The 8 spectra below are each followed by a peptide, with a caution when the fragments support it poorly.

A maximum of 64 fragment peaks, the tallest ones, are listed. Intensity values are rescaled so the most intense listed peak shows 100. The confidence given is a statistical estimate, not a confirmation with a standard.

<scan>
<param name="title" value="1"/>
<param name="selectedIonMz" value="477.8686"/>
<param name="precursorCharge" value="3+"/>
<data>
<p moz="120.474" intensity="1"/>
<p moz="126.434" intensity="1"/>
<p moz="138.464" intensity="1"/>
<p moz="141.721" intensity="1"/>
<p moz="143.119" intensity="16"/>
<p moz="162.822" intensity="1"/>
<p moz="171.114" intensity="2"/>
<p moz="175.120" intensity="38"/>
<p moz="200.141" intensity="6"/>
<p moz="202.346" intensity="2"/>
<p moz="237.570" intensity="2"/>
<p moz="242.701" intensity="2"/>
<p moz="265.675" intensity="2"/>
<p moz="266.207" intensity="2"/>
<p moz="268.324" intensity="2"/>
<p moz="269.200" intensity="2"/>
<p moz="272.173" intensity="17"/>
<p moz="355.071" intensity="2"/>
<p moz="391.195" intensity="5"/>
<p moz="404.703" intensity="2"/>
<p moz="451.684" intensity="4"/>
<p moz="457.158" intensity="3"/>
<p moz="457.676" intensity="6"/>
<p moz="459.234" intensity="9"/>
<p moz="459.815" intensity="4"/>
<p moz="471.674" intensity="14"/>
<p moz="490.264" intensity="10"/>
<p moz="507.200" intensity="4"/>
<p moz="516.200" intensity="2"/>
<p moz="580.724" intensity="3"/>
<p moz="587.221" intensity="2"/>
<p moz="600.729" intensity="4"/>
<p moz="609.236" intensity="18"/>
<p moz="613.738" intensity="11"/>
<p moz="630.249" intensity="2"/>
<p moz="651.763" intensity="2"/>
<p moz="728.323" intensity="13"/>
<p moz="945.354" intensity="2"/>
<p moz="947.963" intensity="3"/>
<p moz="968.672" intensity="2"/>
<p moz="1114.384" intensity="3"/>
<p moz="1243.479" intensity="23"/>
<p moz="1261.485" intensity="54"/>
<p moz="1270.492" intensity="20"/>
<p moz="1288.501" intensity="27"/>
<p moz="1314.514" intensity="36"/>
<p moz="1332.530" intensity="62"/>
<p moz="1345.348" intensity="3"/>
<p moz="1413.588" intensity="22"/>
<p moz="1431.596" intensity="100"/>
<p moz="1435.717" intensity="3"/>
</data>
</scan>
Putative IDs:
* VATEESSAEVTDR plus a calcium ion in place of two protons (+37.947 Da), site not determined (prob. 0.90)
Source protein: Dehydrin ERD14 (ERD14, P42763)
Protein's organism: Arabidopsis thaliana
Assigned peaks: 1431.60 precursor+; 1332.53 y(12)+; 1261.49 y(11)+; 175.12 y(1)+; 1314.51 y(12)-H2O+; 1243.48 y(11)-H2O+; 143.12 a(2)+; 490.26 y(4)+; 391.20 y(3)+; 451.68 y(8)++; 507.20 y(9)-H2O++; 580.72 y(10)++; 516.20 y(9)++; 171.11 b(2)+

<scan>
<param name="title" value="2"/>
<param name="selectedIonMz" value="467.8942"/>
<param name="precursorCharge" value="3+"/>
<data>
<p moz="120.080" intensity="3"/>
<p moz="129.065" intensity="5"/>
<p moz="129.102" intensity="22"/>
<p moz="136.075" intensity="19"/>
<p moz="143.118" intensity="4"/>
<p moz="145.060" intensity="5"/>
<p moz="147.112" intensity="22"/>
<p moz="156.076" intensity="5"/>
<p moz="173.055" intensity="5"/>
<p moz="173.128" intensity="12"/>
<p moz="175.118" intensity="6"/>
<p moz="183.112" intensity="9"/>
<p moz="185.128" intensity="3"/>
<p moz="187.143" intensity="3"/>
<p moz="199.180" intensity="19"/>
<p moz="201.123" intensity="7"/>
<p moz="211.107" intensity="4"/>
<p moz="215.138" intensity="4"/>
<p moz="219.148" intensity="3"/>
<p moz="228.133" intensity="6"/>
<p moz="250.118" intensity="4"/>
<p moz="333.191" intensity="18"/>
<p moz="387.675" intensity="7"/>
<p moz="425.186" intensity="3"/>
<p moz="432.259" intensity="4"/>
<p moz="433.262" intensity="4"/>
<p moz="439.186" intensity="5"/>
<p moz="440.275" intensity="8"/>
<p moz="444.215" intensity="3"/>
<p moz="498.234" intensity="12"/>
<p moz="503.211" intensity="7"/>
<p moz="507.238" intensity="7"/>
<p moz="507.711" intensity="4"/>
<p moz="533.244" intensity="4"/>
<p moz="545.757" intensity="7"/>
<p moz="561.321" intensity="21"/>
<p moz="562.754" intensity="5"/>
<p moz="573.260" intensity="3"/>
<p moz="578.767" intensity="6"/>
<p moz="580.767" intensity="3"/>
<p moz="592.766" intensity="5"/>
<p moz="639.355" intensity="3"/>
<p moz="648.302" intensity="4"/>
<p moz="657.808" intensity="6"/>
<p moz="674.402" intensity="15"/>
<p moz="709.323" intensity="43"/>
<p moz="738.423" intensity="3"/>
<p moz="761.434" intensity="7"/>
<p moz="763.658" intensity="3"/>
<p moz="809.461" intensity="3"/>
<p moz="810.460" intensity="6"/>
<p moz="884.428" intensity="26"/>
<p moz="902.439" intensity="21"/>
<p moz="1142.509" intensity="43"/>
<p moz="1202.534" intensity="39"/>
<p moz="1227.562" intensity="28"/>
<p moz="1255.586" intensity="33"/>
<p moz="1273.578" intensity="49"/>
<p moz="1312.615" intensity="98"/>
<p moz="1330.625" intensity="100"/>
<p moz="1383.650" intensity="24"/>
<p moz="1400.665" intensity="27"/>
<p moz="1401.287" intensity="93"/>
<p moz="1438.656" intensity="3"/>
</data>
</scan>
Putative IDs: no reliable match

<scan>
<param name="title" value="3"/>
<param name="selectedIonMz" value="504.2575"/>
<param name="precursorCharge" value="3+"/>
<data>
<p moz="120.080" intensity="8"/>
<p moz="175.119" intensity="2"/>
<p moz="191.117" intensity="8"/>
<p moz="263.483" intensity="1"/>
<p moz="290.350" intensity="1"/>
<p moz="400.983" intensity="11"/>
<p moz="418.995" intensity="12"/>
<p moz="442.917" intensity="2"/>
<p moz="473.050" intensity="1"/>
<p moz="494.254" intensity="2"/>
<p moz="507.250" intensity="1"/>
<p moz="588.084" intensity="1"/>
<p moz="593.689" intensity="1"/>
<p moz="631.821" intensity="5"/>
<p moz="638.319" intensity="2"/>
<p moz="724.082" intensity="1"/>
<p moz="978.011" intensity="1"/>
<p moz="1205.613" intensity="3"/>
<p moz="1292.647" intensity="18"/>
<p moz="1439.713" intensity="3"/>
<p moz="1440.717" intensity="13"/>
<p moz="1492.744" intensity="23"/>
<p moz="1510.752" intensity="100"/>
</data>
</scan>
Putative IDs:
* AFSSSPVVPLAIER, carrying a calcium ion in place of two protons (+37.947 Da) at an undetermined site (prob. 0.40)
* something else (prob. 0.60)
Assigned peaks: 1510.75 precursor+; 1292.65 y(12)+; 120.08 imm F; 191.12 a(2)+; 1439.71 y(13)+; 1205.61 y(11)+; 638.32 y(12)-NH3++; 175.12 y(1)+

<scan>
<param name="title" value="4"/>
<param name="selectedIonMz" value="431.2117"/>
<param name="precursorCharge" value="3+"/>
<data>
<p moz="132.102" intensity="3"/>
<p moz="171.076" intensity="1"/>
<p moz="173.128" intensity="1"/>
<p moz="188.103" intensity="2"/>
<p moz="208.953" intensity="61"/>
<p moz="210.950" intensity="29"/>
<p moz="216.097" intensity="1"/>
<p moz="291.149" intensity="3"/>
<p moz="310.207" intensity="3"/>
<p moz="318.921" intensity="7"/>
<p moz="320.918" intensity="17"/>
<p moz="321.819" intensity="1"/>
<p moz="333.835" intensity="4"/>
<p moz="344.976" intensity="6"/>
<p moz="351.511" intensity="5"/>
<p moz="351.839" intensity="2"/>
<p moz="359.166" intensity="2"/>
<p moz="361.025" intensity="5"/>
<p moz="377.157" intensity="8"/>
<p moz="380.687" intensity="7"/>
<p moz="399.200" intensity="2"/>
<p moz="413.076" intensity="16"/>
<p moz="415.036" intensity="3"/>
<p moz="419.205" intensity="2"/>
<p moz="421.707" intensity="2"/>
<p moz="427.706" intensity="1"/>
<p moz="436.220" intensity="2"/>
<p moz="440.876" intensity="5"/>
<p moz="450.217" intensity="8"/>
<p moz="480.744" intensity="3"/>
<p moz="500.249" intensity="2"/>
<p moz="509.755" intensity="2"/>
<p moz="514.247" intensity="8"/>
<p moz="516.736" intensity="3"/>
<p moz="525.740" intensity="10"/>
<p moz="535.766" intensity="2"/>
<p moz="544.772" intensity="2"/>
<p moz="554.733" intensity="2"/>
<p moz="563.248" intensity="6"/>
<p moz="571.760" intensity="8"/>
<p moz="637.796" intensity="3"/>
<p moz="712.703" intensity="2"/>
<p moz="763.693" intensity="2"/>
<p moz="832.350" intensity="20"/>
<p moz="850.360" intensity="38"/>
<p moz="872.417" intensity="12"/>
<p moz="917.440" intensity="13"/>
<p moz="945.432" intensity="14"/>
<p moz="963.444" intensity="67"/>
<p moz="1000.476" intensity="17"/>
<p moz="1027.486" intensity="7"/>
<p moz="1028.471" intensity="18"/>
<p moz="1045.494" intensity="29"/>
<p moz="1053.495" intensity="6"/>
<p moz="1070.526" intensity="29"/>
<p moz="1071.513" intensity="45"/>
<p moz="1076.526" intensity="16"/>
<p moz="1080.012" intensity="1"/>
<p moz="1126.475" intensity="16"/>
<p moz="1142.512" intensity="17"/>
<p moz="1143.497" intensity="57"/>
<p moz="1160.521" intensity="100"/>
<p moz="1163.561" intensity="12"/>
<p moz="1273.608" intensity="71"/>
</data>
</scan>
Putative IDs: no confident match

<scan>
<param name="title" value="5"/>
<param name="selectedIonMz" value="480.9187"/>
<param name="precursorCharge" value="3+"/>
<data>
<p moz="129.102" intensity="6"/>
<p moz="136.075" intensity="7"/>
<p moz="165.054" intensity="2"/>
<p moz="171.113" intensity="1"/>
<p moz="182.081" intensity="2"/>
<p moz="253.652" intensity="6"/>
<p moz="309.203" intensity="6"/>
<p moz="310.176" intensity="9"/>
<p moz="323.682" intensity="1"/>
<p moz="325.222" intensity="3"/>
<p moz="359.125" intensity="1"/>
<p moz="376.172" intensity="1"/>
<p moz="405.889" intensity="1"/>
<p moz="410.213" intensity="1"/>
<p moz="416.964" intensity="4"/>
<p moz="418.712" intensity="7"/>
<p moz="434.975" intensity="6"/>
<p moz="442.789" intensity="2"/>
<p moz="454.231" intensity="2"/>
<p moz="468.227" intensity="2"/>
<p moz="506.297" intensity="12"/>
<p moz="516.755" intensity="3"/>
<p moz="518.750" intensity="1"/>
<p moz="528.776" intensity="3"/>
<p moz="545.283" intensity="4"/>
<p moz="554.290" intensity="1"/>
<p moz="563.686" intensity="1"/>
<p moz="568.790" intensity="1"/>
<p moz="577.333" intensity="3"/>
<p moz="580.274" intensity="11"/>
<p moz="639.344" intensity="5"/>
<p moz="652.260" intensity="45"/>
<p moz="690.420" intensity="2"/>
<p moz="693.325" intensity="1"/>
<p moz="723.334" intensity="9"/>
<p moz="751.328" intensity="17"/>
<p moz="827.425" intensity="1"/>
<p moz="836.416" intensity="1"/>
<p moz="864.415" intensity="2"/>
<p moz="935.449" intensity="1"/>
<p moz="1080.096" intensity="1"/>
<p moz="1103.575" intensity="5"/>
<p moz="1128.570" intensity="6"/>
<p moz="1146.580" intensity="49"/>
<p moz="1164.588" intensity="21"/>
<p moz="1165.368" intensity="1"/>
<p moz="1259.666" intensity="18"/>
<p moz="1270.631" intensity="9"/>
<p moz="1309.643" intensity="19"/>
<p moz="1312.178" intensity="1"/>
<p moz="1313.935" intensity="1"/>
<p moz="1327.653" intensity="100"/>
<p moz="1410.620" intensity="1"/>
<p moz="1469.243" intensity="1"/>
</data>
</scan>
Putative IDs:
* LGSQLDVLAPVKY and a calcium ion in place of two protons (+37.947 Da), position not fixed by the fragments (prob. 0.90)
Assigned peaks: 1327.65 y(12)+; 652.26 b(6)+; 1309.64 y(12)-H2O+; 1259.67 b(12)+; 751.33 b(7)+; 506.30 y(4)+; 723.33 a(7)+; 1270.63 y(11)+; 310.18 y(2)+; 136.08 imm Y; 253.65 y(4)++; 577.33 y(5)+; 325.22 internal PVK; 182.08 y(1)+; 690.42 y(6)+; 864.42 b(8)+; 171.11 b(2)+; 836.42 a(8)+; 935.45 b(9)+

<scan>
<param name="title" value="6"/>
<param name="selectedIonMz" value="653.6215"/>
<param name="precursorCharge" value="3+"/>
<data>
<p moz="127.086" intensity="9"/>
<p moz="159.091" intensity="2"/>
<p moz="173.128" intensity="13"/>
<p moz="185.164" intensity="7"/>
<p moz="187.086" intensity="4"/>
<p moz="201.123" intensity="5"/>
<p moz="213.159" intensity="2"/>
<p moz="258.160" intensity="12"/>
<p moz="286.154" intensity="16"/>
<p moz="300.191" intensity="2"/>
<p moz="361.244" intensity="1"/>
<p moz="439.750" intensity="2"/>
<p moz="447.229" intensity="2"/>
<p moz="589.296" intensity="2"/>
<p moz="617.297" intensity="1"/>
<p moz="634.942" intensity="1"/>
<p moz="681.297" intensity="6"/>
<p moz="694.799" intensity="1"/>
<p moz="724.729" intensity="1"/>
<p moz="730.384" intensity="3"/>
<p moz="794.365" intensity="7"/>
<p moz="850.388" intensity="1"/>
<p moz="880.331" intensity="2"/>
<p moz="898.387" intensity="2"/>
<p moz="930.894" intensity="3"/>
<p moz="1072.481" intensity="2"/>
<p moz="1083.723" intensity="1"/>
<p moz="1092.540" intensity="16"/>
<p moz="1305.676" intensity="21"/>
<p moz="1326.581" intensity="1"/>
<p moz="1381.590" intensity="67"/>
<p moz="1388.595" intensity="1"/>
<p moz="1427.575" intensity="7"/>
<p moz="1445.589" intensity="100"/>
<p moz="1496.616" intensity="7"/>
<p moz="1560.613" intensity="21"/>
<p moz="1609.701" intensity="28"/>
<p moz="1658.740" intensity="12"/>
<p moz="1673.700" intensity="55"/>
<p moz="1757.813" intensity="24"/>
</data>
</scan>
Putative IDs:
* VWLDPNESSDISM[+15.9949]ANSR with a sodium ion in place of a proton (+21.982 Da); the site is not settled (prob. 0.40)
* something else (prob. 0.60)
Assigned peaks: 1445.59 y(13)+; 1381.59 y(13)-CH4SO+; 1673.70 y(15)+; 1609.70 y(15)-CH4SO+; 1560.61 y(14)+; 286.15 b(2)+; 173.13 internal IS-CO; 258.16 a(2)+; 1427.58 y(13)-H2O+; 1496.62 y(14)-CH4SO+; 681.30 y(6)+; 201.12 internal IS; 730.38 y(7)-CH4SO+; 447.23 y(4)+; 159.09 imm W; 617.30 y(6)-CH4SO+

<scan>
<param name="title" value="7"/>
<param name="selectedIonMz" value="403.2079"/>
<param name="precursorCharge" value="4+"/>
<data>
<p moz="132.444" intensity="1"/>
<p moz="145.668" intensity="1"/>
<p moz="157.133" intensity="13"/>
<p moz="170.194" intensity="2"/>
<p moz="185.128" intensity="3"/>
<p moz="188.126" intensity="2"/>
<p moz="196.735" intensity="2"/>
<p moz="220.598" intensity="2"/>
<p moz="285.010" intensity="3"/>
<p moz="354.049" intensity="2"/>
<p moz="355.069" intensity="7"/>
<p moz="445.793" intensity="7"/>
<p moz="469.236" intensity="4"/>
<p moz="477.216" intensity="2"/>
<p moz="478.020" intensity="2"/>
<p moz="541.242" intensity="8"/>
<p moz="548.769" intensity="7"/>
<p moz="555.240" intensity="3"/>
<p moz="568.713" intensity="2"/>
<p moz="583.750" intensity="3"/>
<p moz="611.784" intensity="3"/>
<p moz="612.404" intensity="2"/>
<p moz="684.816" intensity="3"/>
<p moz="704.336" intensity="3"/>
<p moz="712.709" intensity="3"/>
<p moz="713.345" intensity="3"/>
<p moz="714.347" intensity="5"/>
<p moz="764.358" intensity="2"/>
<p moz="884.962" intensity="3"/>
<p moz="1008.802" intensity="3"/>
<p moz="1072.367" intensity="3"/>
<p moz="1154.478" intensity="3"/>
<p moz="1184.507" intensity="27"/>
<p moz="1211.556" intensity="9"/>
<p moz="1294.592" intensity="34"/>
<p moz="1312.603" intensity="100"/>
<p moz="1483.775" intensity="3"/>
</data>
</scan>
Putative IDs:
* IALTDNSIVEQALGK + a calcium ion in place of two protons (+37.947 Da) (site open) (prob. 0.40)
* something else (prob. 0.60)
Assigned peaks: 1312.60 y(12)+; 1294.59 y(12)-H2O+; 157.13 a(2)+; 1211.56 y(11)+; 548.77 y(10)++; 185.13 b(2)+; 713.35 y(13)++; 704.34 y(13)-H2O++; 764.36 y(7)-H2O+

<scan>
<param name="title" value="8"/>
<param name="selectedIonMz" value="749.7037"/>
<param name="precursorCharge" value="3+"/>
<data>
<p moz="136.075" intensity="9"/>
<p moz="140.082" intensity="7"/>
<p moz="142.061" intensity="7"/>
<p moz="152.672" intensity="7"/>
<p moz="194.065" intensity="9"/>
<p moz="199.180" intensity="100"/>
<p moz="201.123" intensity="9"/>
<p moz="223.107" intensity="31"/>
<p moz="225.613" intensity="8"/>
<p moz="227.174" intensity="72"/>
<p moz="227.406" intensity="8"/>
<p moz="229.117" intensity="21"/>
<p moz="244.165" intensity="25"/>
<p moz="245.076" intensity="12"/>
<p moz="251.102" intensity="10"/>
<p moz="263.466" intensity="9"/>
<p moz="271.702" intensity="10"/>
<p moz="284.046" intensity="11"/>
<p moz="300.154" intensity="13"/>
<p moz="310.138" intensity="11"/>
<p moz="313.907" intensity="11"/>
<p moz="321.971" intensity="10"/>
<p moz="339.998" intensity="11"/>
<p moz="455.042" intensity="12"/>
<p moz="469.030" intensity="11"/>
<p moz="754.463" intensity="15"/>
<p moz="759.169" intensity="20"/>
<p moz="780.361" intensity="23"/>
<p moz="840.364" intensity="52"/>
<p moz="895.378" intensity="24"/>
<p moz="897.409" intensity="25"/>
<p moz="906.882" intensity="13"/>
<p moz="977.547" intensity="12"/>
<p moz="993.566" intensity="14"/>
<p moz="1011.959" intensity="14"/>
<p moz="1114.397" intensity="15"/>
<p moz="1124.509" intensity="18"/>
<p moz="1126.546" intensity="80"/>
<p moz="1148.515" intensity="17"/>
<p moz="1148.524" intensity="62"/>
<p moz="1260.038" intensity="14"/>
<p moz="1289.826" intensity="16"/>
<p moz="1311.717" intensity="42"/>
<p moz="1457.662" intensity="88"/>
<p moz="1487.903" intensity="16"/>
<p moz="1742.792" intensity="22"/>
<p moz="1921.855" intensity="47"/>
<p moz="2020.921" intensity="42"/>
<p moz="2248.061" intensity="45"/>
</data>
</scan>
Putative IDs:
* LIVEAYTPPDPGPYPQDQPK + a sodium ion in place of a proton (+21.982 Da) (site open) (prob. 0.40)
* something else (prob. 0.60)
Assigned peaks: 199.18 a(2)+; 1457.66 y(13)+; 227.17 b(2)+; 1148.52 y(10)+; 1921.86 y(17)+; 2020.92 y(18)+; 244.17 y(2)+; 897.41 y(7)+; 300.15 internal VEA; 310.14 internal PPD; 136.08 imm Y

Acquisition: The specimen is from Arabidopsis thaliana. Proteolysis was carried out with trypsin. Note that the instrument was Q Exactive. Fragment peaks have been charge-reduced to 1+ wherever their charge could be determined.